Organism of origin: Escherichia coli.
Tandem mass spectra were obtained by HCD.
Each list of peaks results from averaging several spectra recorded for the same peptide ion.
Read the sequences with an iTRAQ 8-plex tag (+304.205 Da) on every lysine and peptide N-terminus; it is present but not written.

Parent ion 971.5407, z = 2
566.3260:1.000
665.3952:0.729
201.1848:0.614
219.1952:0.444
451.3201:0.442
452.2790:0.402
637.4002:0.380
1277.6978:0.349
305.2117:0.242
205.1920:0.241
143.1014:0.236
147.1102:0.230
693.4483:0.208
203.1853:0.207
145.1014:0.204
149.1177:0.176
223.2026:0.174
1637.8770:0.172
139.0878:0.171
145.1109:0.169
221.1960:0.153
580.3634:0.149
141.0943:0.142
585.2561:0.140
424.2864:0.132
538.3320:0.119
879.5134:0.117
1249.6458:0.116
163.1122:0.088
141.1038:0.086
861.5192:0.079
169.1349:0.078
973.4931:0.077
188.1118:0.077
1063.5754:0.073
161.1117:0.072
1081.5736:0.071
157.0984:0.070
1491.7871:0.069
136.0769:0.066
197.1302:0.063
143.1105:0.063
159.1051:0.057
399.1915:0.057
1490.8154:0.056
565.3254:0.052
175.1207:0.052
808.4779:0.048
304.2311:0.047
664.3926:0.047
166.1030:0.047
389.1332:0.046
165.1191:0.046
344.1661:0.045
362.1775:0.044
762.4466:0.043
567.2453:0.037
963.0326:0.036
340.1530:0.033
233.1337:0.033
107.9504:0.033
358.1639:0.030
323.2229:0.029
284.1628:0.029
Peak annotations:
  451.3201 y1
  580.3634 y2
  693.4483 y3
  808.4779 y4
  879.5134 y5
  1081.5736 y7
  1277.6978 y9
  1490.8154 y11
  452.2790 b1
  566.3260 b2
  665.3952 b3
  762.4466 b4
  861.5192 b5
  1063.5754 b7
  1249.6458 b9
  424.2864 a1
  538.3320 a2
  637.4002 a3
  963.0326 precursor-17(2+)
  169.1349 internal VP-28
  197.1302 internal VP
  284.1628 internal PVS
  340.1530 internal DIE-18
  358.1639 internal DIE
  389.1332 internal SDAD
  399.1915 internal PVSD
  585.2561 internal PVSDAD
  305.2117 cleaved tag
Sequences that fit: {"FNVPVSDADIEK": 0.99}
Calculated monoisotopic mass: 1941.0669 Da
Matched intensity: 54%
Protein: Pyruvate dehydrogenase E1 component (aceE, P0AFG8)
Position in protein: 425-436
Order not fixed by the main ion series: S6-D7